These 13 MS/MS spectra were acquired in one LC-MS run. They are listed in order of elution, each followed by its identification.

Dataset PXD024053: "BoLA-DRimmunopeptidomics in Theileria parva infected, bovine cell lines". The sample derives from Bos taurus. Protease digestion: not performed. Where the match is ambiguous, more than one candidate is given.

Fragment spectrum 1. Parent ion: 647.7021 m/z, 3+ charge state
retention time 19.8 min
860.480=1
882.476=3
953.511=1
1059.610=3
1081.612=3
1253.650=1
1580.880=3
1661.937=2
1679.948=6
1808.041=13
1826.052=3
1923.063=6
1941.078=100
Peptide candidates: {"PKRKAEGDAKGDKAKVKD": "90%"}
Modified residues: none | Calculated monoisotopic mass: 1940.0803 Da | Bonds covered: 7 of 17 | Protein's organism: Bos taurus
Annotation:
860.480  y8
1059.610  y10 +AK
882.476  b8
953.511  b9 +A
1081.612  b10 +K
1253.650  b12 +GD
1580.880  b15 +KAK
1679.948  b16 +V
1808.041  b17 +K
1661.937  b16-H2O
1941.078  precursor

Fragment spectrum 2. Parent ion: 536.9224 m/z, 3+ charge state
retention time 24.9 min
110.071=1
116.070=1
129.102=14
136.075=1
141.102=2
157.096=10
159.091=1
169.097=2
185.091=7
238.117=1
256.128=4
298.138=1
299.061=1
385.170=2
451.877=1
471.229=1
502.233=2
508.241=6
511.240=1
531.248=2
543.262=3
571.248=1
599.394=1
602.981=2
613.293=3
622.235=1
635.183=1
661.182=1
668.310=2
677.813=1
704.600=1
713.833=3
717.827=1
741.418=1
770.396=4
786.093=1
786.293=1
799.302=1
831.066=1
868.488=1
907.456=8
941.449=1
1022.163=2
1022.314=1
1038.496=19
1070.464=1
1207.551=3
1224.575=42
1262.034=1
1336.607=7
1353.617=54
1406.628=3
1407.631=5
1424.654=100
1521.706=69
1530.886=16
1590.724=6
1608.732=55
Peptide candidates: {"SPAEWMHARHGSSR": "99%"}
Modified residues: none | Calculated monoisotopic mass: 1607.7375 Da | Bonds covered: 8 of 13 | Protein's organism: Bos taurus
Annotation:
543.262  y5
770.396  y7 +AR
907.456  y8 +H
1038.496  y9 +M
1224.575  y10 +W
1353.617  y11 +E
451.877  y11³⁺
1424.654  y12 +A
1521.706  y13 +P
185.091  b2 +SP
256.128  b3 +A
385.170  b4 +E
571.248  b5 +W
511.240  y9-NH3²⁺
1207.551  y10-NH3
668.310  y11-H2O²⁺
1407.631  y12-NH3
238.117  b3-H2O
157.096  a2
531.248  precursor-NH3³⁺
1608.732  precursor
141.102  internal PA-CO
169.097  internal PA
298.138  internal PAE
110.071  immonium H
159.091  immonium W

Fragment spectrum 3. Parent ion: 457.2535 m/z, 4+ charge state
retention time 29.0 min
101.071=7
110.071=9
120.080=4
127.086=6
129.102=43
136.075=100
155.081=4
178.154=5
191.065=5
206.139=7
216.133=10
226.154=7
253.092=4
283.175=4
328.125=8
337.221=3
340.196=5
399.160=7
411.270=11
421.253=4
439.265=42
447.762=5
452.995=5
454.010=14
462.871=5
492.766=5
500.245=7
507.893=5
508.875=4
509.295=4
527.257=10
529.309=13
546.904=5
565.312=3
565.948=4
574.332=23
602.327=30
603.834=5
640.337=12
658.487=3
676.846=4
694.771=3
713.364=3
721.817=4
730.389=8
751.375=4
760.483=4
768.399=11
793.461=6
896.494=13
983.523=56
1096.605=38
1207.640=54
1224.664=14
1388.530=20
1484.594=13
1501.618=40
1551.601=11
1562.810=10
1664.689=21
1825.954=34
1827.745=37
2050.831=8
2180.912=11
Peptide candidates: {"GPKGVYQISKQIKAHDG": "99%"}
Modified residues: none | Calculated monoisotopic mass: 1824.9846 Da | Bonds covered: 14 of 16 | Protein's organism: Bos taurus
Annotation:
191.065  y2 +DG
328.125  y3 +H
399.160  y4 +A
527.257  y5 +K
640.337  y6 +I
768.399  y7 +Q
896.494  y8 +K
983.523  y9 +S
1096.605  y10 +I
1224.664  y11 +Q
155.081  b2 +GP
283.175  b3 +K
340.196  b4 +G
439.265  b5 +V
602.327  b6 +Y
730.389  b7 +Q
751.375  y7-NH3
1207.640  y11-NH3
603.834  y11-H2O²⁺
421.253  b5-H2O
713.364  b7-NH3
127.086  a2
411.270  a5
574.332  a6
452.995  precursor-NH3⁴⁺
216.133  internal SK
226.154  internal PK
253.092  internal HD
101.071  immonium Q
110.071  immonium H
136.075  immonium Y

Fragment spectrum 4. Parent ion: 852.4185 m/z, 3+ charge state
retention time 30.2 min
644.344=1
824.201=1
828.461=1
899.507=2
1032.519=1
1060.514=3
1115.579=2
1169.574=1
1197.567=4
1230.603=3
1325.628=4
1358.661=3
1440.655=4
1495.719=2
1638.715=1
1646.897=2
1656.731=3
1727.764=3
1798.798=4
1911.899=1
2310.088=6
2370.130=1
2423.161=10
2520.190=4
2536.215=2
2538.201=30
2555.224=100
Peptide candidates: {"SPSQVRQNYHQDSEAAINRQIN": "90%"}
Modified residues: none | Calculated monoisotopic mass: 2554.2273 Da | Bonds covered: 10 of 21
Annotation:
644.344  y5
828.461  y7 +AI
899.507  y8 +A
1115.579  y10 +SE
1230.603  y11 +D
1358.661  y12 +Q
1495.719  y13 +H
1060.514  b9
1197.567  b10 +H
1325.628  b11 +Q
1440.655  b12 +D
1656.731  b14 +SE
1727.764  b15 +A
1798.798  b16 +A
1911.899  b17 +I
2310.088  b20 +NRQ
2423.161  b21 +I
1638.715  b14-H2O
1032.519  a9
1169.574  a10
2555.224  precursor

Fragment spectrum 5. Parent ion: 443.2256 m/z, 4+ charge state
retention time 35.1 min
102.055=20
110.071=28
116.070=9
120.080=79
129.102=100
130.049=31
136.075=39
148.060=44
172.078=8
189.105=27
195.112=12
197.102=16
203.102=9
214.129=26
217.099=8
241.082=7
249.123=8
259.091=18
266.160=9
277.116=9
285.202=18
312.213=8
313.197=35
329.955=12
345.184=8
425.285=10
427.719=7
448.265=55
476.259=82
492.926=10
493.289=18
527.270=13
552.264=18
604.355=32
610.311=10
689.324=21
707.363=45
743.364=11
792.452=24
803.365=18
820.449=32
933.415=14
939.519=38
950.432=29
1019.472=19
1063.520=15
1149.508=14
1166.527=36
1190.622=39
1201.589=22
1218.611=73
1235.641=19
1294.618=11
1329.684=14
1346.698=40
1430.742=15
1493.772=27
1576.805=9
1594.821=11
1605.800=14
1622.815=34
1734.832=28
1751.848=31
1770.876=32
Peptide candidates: {"GRVYKCLFNHKFEE": "99%"}
Modified residues: none | Calculated monoisotopic mass: 1768.8719 Da | Bonds covered: 12 of 13 | Protein's organism: Bos taurus
Annotation:
148.060  y1 +E
552.264  y4 +KFE
689.324  y5 +H
803.365  y6 +N
950.432  y7 +F
1063.520  y8 +L
1166.527  y9 +C
1294.618  y10 +K
214.129  b2 +GR
313.197  b3 +V
476.259  b4 +Y
604.355  b5 +K
707.363  b6 +C
820.449  b7 +L
1218.611  b10 +FNH
1346.698  b11 +K
1493.772  b12 +F
1622.815  b13 +E
130.049  y1-H2O
259.091  y2-H2O
933.415  y7-NH3
1149.508  y9-NH3
197.102  b2-NH3
345.184  b6-H2O²⁺
1201.589  b10-NH3
1329.684  b11-NH3
1605.800  b13-NH3
285.202  a3
448.265  a4
792.452  a7
1190.622  a10
1594.821  a13
189.105  internal CL-CO
217.099  internal CL
249.123  internal FE-CO
266.160  internal HK
277.116  internal FE
527.270  internal FNHK
102.055  immonium E
110.071  immonium H
120.080  immonium F
136.075  immonium Y

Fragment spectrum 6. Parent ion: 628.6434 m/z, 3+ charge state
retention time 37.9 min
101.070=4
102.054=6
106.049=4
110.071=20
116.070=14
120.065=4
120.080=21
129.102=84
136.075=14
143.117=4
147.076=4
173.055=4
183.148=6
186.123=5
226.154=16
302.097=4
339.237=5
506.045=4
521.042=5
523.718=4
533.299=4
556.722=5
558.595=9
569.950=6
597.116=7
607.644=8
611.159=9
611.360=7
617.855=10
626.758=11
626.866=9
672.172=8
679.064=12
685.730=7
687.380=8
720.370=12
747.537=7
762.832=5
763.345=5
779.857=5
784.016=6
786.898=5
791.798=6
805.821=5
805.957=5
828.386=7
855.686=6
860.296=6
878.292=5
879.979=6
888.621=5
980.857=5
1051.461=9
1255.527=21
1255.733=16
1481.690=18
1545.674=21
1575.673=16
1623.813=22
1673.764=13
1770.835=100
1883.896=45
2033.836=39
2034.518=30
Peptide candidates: {"IPKSYMISADM(ox)AHAVHP": "90%"}
Modified residues: oxidation on M11 | Calculated monoisotopic mass: 1882.9070 Da | Bonds covered: 6 of 16 | Protein's organism: Bos taurus
Annotation:
116.070  y1 +P
1051.461  y10
1545.674  y14
1673.764  y15 +K
558.595  y15³⁺
1770.835  y16 +P
339.237  b3 +IPK
720.370  b6 +SYM
828.386  y15-H2O²⁺
183.148  a2
1883.896  precursor
110.071  immonium H
136.075  immonium Y

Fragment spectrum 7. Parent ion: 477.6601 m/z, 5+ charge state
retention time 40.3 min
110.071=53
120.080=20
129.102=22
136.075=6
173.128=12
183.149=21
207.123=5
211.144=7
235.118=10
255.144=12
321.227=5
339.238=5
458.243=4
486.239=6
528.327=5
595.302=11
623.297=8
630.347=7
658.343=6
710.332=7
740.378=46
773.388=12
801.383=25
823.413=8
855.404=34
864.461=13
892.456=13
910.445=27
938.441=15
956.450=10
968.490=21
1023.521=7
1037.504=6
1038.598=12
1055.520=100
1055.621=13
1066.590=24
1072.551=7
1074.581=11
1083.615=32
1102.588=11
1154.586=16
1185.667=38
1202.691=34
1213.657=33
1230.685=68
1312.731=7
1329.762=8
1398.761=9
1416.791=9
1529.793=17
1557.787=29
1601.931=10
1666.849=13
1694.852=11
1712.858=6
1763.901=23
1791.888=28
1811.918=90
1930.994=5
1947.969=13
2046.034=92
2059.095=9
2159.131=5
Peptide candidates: {"KPLPHPRAWFVSLDGRSNAHV": "99%"}
Modified residues: none | Calculated monoisotopic mass: 2383.2662 Da | Bonds covered: 11 of 20 | Protein's organism: Bos taurus
Annotation:
255.144  y2 +HV
740.378  y7
855.404  y8 +D
968.490  y9 +L
1055.520  y10 +S
1154.586  y11 +V
1811.918  y16
2046.034  y18 +PH
1023.521  y18²⁺
2159.131  y19 +L
339.238  b3 +KPL
1083.615  b9
1230.685  b10 +F
1329.762  b11 +V
1416.791  b12 +S
2059.095  b18
1037.504  y10-H2O
321.227  b3-H2O
1066.590  b9-NH3
1213.657  b10-NH3
1312.731  b11-NH3
1055.621  a9
1202.691  a10
183.149  internal PL-CO
207.123  internal PH-CO
211.144  internal PL
235.118  internal PH
658.343  internal PRAWF
110.071  immonium H
120.080  immonium F

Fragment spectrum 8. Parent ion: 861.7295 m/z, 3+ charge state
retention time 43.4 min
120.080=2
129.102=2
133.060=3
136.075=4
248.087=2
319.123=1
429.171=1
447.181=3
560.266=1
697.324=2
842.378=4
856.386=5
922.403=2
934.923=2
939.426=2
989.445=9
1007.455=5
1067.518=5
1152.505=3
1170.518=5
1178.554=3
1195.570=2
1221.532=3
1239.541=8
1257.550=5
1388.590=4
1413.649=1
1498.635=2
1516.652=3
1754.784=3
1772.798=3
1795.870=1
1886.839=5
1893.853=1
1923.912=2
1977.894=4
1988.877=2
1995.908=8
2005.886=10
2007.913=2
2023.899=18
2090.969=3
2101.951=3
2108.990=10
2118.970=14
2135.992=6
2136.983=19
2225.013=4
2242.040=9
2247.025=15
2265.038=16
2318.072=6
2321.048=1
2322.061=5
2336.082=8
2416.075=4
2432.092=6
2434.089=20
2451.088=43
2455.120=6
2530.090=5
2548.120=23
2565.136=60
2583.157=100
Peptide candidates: {"EPDARFSGFYSMQKQNHLQADN": "99%"}
Modified residues: none | Calculated monoisotopic mass: 2582.1608 Da | Bonds covered: 14 of 21 | Protein's organism: Bos taurus
Annotation:
133.060  y1 +N
248.087  y2 +D
319.123  y3 +A
447.181  y4 +Q
560.266  y5 +L
697.324  y6 +H
939.426  y8 +QN
1067.518  y9 +K
1195.570  y10 +Q
1413.649  y12 +SM
2242.040  y19
1007.455  b9
1170.518  b10 +Y
1257.550  b11 +S
1388.590  b12 +M
1516.652  b13 +Q
1772.798  b15 +KQ
1886.839  b16 +N
2023.899  b17 +H
2136.983  b18 +L
2265.038  b19 +Q
2336.082  b20 +A
2451.088  b21 +D
429.171  y4-H2O
922.403  y8-NH3
1178.554  y10-NH3
2225.013  y19-NH3
842.378  b8-H2O
989.445  b9-H2O
1152.505  b10-H2O
1239.541  b11-H2O
1498.635  b13-H2O
1754.784  b15-H2O
934.923  b16-H2O²⁺
2005.886  b17-H2O
2118.970  b18-H2O
2247.025  b19-H2O
2318.072  b20-H2O
2434.089  b21-NH3
1995.908  a17
2108.990  a18
2583.157  precursor
120.080  immonium F
136.075  immonium Y

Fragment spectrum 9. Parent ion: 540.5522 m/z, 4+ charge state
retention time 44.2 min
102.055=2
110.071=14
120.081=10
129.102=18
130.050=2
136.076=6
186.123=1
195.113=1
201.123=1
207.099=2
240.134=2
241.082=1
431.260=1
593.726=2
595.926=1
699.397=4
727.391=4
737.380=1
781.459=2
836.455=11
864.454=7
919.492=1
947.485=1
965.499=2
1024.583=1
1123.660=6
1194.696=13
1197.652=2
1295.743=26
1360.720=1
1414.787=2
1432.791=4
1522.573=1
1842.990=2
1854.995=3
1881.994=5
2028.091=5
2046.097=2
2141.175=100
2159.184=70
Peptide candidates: {"FLRYFHTAVSRPGLREPL": "90%"}
Modified residues: none | Calculated monoisotopic mass: 2158.1800 Da | Bonds covered: 7 of 17
Annotation:
781.459  y7
1024.583  y9 +SR
1123.660  y10 +V
1194.696  y11 +A
1295.743  y12 +T
1432.791  y13 +H
727.391  b5
864.454  b6 +H
965.499  b7 +T
2028.091  b17
1414.787  y13-H2O
1881.994  y16-NH3
947.485  b7-H2O
1360.720  b11-H2O
699.397  a5
836.455  a6
2159.184  precursor
102.055  immonium E
110.071  immonium H
120.081  immonium F
136.076  immonium Y

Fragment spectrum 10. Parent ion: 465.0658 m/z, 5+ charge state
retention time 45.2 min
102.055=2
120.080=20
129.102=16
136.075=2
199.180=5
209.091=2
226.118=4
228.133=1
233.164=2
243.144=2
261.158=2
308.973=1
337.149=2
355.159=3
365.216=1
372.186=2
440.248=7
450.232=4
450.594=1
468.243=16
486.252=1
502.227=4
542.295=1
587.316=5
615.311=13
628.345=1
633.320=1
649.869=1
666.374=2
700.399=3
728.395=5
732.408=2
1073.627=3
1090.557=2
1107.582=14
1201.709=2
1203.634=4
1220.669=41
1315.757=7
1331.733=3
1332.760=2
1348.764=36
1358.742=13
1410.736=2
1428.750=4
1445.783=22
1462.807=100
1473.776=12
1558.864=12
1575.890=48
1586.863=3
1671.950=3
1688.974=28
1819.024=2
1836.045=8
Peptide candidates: {"EDKIFLINKLQRVYERKE": "90%"}
Modified residues: none | Calculated monoisotopic mass: 2320.2903 Da | Bonds covered: 7 of 17 | Protein's organism: Bos taurus
Annotation:
1107.582  y8
1220.669  y9 +L
1348.764  y10 +K
1462.807  y11 +N
1575.890  y12 +I
1688.974  y13 +L
1836.045  y14 +F
486.252  b4
633.320  b5 +F
1090.557  y8-NH3
1203.634  y9-NH3
1331.733  y10-NH3
666.374  y10-NH3²⁺
1445.783  y11-NH3
1558.864  y12-NH3
1671.950  y13-NH3
1819.024  y14-NH3
355.159  b3-H2O
468.243  b4-H2O
615.311  b5-H2O
728.395  b6-H2O
102.055  a1
228.133  internal IN
233.164  internal IF-CO
243.144  internal NK
261.158  internal IF
120.080  immonium F
136.075  immonium Y

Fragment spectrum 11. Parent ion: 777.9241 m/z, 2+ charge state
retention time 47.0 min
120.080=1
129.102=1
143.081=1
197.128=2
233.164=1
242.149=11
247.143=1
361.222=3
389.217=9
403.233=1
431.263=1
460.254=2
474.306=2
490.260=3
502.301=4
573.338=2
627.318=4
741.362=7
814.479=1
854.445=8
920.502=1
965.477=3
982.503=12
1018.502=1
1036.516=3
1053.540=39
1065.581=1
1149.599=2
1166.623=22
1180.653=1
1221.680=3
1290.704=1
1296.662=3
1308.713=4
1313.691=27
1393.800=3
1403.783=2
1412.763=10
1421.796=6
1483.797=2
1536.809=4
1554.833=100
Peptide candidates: {"AAVFIAQLNHRSLD": "99%"}
Modified residues: none | Calculated monoisotopic mass: 1553.8314 Da | Bonds covered: 13 of 13 | Protein's organism: Bos taurus
Annotation:
490.260  y4
627.318  y5 +H
741.362  y6 +N
854.445  y7 +L
982.503  y8 +Q
1053.540  y9 +A
1166.623  y10 +I
1313.691  y11 +F
1412.763  y12 +V
1483.797  y13 +A
143.081  b2 +AA
242.149  b3 +V
389.217  b4 +F
502.301  b5 +I
573.338  b6 +A
814.479  b8 +QL
1065.581  b10 +NH
1221.680  b11 +R
1308.713  b12 +S
1421.796  b13 +L
965.477  y8-NH3
1036.516  y9-NH3
1149.599  y10-NH3
1296.662  y11-NH3
1290.704  b12-H2O
1403.783  b13-H2O
361.222  a4
474.306  a5
1393.800  a13
1554.833  precursor
247.143  internal VF
431.263  internal AVFI
460.254  internal FIAQ
120.080  immonium F

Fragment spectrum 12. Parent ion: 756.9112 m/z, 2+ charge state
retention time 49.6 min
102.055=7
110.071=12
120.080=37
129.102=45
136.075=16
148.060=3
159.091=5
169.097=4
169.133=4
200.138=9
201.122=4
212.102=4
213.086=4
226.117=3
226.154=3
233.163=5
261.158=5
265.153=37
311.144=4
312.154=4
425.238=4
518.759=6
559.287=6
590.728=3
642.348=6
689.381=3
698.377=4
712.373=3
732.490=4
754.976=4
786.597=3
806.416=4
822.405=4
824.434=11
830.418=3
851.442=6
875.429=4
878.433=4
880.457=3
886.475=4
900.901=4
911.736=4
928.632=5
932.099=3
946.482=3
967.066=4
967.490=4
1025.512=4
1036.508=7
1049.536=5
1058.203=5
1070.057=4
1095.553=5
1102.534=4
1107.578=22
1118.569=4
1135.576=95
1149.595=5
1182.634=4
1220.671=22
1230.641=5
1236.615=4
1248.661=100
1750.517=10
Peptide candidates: {"AKMYKTTPDVIFV": "95%"}
Modified residues: none | Calculated monoisotopic mass: 1511.8058 Da | Bonds covered: 6 of 12
Annotation:
265.153  y2 +FV
689.381  y6
1182.634  y10
200.138  b2 +AK
824.434  b7
1036.508  b9 +PD
518.759  b9²⁺
1135.576  b10 +V
1248.661  b11 +I
806.416  b7-H2O
559.287  b10-H2O²⁺
1230.641  b11-H2O
1107.578  a10
1220.671  a11
213.086  internal PD
233.163  internal IF-CO
261.158  internal IF
312.154  internal PDV
425.238  internal PDVI
120.080  immonium F
136.075  immonium Y

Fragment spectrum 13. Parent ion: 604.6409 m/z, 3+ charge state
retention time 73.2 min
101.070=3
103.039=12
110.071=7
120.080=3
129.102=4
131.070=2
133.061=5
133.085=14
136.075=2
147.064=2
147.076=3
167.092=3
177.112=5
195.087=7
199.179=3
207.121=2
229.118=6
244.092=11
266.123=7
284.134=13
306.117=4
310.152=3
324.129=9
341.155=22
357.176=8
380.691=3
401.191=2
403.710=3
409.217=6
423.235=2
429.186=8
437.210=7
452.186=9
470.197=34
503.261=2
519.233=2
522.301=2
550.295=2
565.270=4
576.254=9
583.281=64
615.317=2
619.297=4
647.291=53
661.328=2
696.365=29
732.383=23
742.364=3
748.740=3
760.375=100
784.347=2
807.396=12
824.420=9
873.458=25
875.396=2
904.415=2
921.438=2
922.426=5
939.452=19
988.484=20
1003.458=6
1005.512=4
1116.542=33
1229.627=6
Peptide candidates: {"GAHYFAIIDQLIEGHQ": "99%"}
Modified residues: none | Calculated monoisotopic mass: 1810.9002 Da | Bonds covered: 13 of 15 | Protein's organism: Bos taurus
Annotation:
147.076  y1 +Q
284.134  y2 +H
341.155  y3 +G
470.197  y4 +E
583.281  y5 +I
696.365  y6 +L
824.420  y7 +Q
939.452  y8 +D
266.123  b3 +GAH
429.186  b4 +Y
576.254  b5 +F
647.291  b6 +A
760.375  b7 +I
380.691  b7²⁺
873.458  b8 +I
988.484  b9 +D
1116.542  b10 +Q
1229.627  b11 +L
615.317  b11²⁺
324.129  y3-NH3
452.186  y4-H2O
565.270  y5-H2O
807.396  y7-NH3
403.710  y7-H2O²⁺
921.438  y8-H2O
922.426  y8-NH3
742.364  b7-H2O
101.070  a2
401.191  a4
619.297  a6
732.383  a7
167.092  internal GH-CO
195.087  internal GH
229.118  internal ID
244.092  internal DQ
357.176  internal IDQ
437.210  internal IEGH
519.233  internal AHYF
110.071  immonium H
120.080  immonium F
136.075  immonium Y